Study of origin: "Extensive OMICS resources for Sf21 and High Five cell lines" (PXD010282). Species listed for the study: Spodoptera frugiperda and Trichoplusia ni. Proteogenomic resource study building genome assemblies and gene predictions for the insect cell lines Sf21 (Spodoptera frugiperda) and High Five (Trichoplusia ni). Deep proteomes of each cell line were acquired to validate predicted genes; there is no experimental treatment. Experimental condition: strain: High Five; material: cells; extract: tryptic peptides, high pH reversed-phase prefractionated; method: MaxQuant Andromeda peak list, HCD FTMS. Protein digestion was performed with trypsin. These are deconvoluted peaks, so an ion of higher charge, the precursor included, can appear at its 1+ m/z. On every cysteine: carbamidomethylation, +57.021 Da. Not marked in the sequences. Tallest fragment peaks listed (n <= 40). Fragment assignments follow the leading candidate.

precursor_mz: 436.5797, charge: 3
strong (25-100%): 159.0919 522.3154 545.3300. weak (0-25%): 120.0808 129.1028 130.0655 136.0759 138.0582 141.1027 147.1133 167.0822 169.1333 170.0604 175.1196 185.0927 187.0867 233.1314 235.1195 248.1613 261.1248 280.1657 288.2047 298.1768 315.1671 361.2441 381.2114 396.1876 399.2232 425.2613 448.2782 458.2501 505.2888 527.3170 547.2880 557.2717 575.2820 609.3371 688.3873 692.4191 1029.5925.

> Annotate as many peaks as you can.
y1 175.1196, y2 288.2047, y3 425.2613, y4 522.3154, y6 692.4191, b2 261.1248, y4-NH3 505.2888, b7-CH4SO 609.3371, a2 233.1314

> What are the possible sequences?
#1 M(ox)LQGGIGIPHIR, probability 0.99